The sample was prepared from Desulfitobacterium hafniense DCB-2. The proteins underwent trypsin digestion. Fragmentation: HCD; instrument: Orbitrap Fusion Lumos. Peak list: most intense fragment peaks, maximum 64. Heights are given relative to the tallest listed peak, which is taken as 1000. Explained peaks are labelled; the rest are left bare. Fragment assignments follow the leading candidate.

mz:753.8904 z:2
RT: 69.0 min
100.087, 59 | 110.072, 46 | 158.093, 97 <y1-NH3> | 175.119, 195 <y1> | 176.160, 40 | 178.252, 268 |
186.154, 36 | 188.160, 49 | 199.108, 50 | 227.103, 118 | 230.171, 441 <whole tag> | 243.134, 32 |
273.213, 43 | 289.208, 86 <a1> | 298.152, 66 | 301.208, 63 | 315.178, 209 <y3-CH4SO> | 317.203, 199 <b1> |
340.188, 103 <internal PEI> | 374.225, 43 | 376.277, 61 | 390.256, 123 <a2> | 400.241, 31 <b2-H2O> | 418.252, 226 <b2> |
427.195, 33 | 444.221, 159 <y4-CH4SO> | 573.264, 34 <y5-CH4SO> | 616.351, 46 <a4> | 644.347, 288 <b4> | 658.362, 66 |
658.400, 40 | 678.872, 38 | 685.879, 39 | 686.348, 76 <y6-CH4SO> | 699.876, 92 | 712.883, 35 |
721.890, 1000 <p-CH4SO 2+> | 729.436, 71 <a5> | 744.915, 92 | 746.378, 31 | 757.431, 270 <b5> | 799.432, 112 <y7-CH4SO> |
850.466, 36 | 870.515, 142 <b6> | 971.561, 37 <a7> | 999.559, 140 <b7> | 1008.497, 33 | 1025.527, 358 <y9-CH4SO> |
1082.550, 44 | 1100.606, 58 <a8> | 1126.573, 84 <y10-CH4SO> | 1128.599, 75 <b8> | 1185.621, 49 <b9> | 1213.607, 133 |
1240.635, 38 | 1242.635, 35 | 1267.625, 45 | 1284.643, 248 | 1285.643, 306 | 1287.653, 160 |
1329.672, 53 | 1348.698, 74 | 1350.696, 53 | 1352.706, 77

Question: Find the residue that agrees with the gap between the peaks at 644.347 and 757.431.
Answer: The interval measures 113.084 and matches leucine or isoleucine (L/I), residue mass 113.084.

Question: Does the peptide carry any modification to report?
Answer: Yes, it bears a TMT 6/10/11-plex tag on the N-terminus and oxidation on M10.

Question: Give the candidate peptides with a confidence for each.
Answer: [TMT6plex]-STPEIIEEGM[Oxidation]R (confident, 99%)

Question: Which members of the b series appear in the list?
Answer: b1, b2, b4, b5, b6, b7, b8 and b9.

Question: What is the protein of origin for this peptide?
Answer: Putative transcriptional regulator, GntR family (Dhaf_3288, B8G2F6), residues 368 to 378.